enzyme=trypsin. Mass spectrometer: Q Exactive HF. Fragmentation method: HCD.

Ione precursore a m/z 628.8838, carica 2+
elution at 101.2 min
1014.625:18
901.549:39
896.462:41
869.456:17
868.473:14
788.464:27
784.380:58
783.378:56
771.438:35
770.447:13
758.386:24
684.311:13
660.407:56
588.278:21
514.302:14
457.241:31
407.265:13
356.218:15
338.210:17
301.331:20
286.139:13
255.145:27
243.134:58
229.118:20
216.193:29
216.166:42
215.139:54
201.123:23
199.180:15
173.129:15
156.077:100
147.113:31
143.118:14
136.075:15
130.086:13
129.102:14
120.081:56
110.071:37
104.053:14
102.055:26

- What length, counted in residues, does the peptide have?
  Its length is 11 residues.

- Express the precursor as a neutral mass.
  It comes to 1255.753 Da, via (m/z − 1.00728) × 2.

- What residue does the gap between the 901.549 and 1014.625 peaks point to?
  The gap is 113.076, which matches leucine or isoleucine (L/I), residue mass 113.084.

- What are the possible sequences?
  ELLLQGPVFIK - 99%

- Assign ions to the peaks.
  y1 (147.11); y3 (407.27); y6 (660.41); y7 (788.46); y8 (901.55); y9 (1014.63); b2 (243.13); b3 (356.22); y1-H2O (129.10); y1-NH3 (130.09); y7-NH3 (771.44); b3-H2O (338.21); a1 (102.06); a2 (215.14); imm. F (120.08)